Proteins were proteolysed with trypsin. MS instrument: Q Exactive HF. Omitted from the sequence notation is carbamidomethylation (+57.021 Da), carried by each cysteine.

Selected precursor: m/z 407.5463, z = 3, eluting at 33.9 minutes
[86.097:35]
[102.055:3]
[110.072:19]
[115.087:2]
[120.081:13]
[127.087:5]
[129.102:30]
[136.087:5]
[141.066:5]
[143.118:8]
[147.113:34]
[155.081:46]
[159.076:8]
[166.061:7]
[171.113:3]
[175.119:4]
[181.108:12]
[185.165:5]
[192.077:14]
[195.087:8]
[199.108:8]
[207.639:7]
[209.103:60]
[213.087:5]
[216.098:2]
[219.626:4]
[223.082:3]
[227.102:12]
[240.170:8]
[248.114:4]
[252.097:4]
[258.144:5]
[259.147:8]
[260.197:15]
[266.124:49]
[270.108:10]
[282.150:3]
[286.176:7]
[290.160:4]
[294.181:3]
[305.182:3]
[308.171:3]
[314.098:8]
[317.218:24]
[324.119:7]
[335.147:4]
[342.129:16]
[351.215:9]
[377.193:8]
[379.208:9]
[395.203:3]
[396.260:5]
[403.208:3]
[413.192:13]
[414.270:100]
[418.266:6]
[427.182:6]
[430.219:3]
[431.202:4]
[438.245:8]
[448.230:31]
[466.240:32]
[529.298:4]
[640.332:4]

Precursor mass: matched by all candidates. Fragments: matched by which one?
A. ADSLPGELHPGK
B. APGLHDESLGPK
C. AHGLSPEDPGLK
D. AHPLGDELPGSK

AHGLSPEDPGLK (C).

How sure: 99%
Assigned peaks:
imm. L/I 86.097
imm. E 102.055
imm. H 110.072
int(PG-CO) 127.087
y1-H2O 129.102
int(GL-CO) 143.118
y1 147.113
int(PG) 155.081
int(GL) 171.113
a2 181.108
int(HG) 195.087
int(PE-CO) 199.108
y4 2+ 207.639
b2 209.103
int(DP) 213.087
int(PE) 227.102
b3-H2O 248.114
int(GLS) 258.144
y2 260.197
b3 266.124
int(DPG) 270.108
b6 2+ 282.150
int(HGL) 308.171
y3 317.218
int(PED-H2O) 324.119
int(PED) 342.129
a4 351.215
b4 379.208
int(HGLS) 395.203
y4-H2O 396.260
y4 414.270
a5 438.245
b5-H2O 448.230
b5 466.240
y5 529.298
y6-H2O 640.332